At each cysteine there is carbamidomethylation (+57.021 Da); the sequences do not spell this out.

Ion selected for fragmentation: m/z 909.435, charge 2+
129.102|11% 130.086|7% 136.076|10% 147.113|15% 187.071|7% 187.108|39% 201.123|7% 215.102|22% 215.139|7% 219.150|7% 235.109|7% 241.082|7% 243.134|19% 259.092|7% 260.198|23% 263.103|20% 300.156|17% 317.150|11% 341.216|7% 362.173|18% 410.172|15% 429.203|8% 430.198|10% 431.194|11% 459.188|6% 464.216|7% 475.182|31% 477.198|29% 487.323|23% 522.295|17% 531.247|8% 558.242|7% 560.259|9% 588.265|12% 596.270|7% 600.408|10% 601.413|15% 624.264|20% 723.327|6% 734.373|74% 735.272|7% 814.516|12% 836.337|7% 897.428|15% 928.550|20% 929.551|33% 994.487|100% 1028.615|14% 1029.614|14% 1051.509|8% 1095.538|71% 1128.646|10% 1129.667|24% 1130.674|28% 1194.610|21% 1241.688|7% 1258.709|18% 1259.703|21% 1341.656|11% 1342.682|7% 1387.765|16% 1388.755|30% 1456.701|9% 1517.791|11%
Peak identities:
129.102	y1-18
130.086	y1-17
136.076	imm(Y)
147.113	y1
187.108	a2
201.123	int. VT
215.102	b2
235.109	int. FD-28
260.198	y2
263.103	int. FD
362.173	b3
410.172	int. FDF
459.188	b4-18
475.182	int. PDFD
477.198	b4
522.295	y4
588.265	int. PDFDI
596.270	a5
624.264	b5
723.327	b6
734.373	y6
897.428	y7
994.487	y8
1095.538	y9
1194.610	y10
1341.656	y11
1456.701	y12
Top hit: DVFDFVTPYPDFDIK, probability 0.99
Mods: none; Calculated mass: 1816.8560 Da; Share of listed intensity explained: 56%; Backbone bonds with an ion: 11 of 14; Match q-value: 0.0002; Protein match: Alpha-glucosidase (susB, D8DXY7); Residues: 392-406; Taxon: Segatella baroniae; Precursor neutral mass: 1816.855 Da; Stretches of unproven order: D1-V2, P10-D11, F12-D13
Probably mixed in: ADLEEETVDNVINILK (2+), giving b2 187.071, b3 300.156, y4 487.323, b5 558.242, y5 600.408, y8 928.550

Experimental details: Sample species: Segatella baroniae B14. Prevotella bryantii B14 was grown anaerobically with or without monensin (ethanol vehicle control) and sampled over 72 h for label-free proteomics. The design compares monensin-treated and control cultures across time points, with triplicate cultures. Recorded for this sample: strain: B14; material: cells; medium: M2-B. Protease: trypsin. Instrument: Q Exactive HF; fragmentation: HCD.